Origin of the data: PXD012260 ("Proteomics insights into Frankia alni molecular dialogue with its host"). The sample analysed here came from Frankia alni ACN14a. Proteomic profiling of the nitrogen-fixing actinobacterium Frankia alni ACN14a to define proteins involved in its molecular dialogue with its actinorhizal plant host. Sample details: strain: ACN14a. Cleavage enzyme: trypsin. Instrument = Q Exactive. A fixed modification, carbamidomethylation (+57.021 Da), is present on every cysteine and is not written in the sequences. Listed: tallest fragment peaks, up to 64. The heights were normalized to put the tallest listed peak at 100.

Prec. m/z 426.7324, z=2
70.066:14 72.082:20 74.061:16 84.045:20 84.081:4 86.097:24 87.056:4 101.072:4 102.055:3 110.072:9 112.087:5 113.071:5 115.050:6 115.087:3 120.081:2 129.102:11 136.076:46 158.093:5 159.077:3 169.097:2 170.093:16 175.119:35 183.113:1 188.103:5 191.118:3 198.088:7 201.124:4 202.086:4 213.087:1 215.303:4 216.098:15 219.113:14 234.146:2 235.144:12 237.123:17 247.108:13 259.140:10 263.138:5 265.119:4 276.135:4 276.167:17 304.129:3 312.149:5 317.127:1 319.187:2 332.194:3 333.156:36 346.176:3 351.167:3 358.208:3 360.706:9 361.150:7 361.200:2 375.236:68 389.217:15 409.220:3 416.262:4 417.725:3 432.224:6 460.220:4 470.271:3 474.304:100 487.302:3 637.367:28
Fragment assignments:
m/z 72.082: immonium V
m/z 74.061: immonium T
m/z 87.056: a2
m/z 112.087: immonium R-NH3
m/z 115.050: b2
m/z 136.076: immonium Y
m/z 158.093: y1-NH3
m/z 159.077: int(GT)
m/z 175.119: y1
m/z 183.113: int(VT-H2O)
m/z 188.103: a3
m/z 198.088: b3-H2O
m/z 201.124: int(VT)
m/z 216.098: b3
m/z 235.144: int(YV-CO)
m/z 237.123: int(TY-CO)
m/z 247.108: int(TY-H2O)
m/z 259.140: y2-NH3
m/z 263.138: int(YV)
m/z 265.119: int(TY)
m/z 276.167: y2
m/z 319.187: y5^2
m/z 358.208: y3-NH3
m/z 360.706: y6-H2O^2
m/z 361.150: b4-H2O
m/z 361.200: y6-NH3^2
m/z 375.236: y3
m/z 389.217: y7-H2O^2
m/z 417.725: prec-H2O^2
m/z 460.220: b5-H2O
m/z 474.304: y4
m/z 637.367: y5
Top hit: GGTYVVTR
How sure: very high, 99%
Modified residues: none | Chemical formula: C37H61N11O12 | Bonds covered: 6 of 7 | Stretches of unproven order: none